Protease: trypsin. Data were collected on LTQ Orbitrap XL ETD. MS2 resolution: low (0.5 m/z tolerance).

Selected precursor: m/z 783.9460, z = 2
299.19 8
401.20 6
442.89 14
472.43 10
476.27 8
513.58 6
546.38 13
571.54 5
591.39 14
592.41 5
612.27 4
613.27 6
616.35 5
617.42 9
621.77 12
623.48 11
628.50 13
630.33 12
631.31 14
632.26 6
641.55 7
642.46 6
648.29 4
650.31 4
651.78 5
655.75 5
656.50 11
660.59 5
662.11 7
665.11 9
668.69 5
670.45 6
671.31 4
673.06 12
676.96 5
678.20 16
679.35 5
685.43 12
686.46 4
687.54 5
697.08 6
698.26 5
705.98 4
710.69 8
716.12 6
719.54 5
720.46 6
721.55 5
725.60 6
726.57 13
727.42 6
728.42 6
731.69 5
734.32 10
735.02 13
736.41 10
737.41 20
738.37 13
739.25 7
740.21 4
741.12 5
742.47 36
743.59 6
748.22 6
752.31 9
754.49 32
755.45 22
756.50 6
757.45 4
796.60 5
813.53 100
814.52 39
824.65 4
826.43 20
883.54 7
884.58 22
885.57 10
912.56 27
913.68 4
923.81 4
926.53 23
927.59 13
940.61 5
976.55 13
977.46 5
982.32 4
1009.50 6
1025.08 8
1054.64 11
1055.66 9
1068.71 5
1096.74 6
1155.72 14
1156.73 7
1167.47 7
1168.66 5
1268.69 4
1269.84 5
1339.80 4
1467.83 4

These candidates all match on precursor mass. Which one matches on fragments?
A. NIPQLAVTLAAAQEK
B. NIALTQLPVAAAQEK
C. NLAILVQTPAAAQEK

NIALTQLPVAAAQEK, choice B. Matched b and y ions by option: 7 for A, 15 for B and 10 for C.

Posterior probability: 99%
Peaks accounted for: 546.38 -> y5, 617.42 -> y6, 813.53 -> y8, 926.53 -> y9, 1054.64 -> y10, 1155.72 -> y11, 1268.69 -> y12, 1339.80 -> y13, 670.45 -> y13++, 299.19 -> b3, 641.55 -> b6, 754.49 -> b7, 623.48 -> b6-H2O, 736.41 -> b7-H2O, 737.41 -> b7-NH3, 738.37 -> b7-NH3 isotope, 814.52 -> y8 isotope, 927.59 -> y9 isotope, 1055.66 -> y10 isotope, 1156.73 -> y11 isotope